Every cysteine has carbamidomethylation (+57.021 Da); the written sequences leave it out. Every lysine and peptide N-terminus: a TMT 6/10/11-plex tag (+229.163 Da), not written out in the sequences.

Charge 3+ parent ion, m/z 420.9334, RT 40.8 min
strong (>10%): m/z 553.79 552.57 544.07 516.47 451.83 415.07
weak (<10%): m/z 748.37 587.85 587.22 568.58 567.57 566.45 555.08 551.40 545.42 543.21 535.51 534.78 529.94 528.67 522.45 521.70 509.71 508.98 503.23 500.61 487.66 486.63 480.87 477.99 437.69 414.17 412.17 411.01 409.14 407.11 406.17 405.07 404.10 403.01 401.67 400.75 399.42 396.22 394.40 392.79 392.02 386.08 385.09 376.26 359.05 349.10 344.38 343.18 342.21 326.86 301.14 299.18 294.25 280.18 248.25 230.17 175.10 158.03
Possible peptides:
1. ALMKPSR - 0.98
Elemental formula: C50[13C]8H103N13[15N]2O13S
Theoretical neutral mass: 1259.7790 Da
Error: -0.5 ppm
Explained intensity: 35%
Cleavages seen: 5 of 6
Protein: Annexin A5 (ANXA5, P08758)
Taxon: Homo sapiens
Precursor neutral mass: 1259.778 Da
Termini: one end was not made by the enzyme
Ion assignments:
ion	m/z
b4²⁺	451.83
b6²⁺	544.07
prec-H2O³⁺	415.07
y1	175.10
y6²⁺	480.87
y3-NH3	342.21
b3	545.42
b2	414.17

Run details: Origin (species): Homo sapiens. The proteins were cleaved with trypsin. Spectra were acquired by CID fragmentation; the instrument was Orbitrap Fusion Lumos. Fragment m/z values are accurate only to about 0.5.